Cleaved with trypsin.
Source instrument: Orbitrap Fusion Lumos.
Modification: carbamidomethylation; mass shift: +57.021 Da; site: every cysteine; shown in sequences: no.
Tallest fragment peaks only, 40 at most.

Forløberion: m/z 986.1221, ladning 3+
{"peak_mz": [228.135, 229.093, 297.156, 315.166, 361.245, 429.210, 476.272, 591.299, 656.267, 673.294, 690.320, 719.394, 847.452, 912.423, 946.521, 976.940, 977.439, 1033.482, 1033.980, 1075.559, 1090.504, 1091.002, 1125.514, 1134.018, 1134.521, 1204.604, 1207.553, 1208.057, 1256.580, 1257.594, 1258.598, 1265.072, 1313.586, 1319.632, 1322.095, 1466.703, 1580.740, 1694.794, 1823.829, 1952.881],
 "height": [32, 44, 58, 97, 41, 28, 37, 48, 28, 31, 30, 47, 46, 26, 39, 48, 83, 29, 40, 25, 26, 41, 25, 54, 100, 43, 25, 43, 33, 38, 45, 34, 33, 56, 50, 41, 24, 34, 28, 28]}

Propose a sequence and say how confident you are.
1. NSLNNFSNIEENNFDEEVQKDDTIK (0.99)

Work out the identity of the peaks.
228.14 int(LN); 229.09 int(NN); 297.16 b3-18; 315.17 b3; 361.25 y3; 429.21 b4; 476.27 y4; 591.30 y5; 673.29 b6-17; 690.32 b6; 719.39 y6; 847.45 y7; 912.42 y15^2+; 946.52 y8; 976.94 y16^2+; 977.44 y16^2+ M+1; 1033.48 y17^2+; 1033.98 y17^2+ M+1; 1075.56 y9; 1090.50 y18^2+; 1091.00 y18^2+ M+1; 1125.51 y19-17^2+; 1134.02 y19^2+; 1134.52 y19^2+ M+1; 1204.60 y10; 1207.55 y20^2+; 1208.06 y20^2+ M+1; 1319.63 y11; 1466.70 y12; 1580.74 y13; 1694.79 y14; 1823.83 y15; 1952.88 y16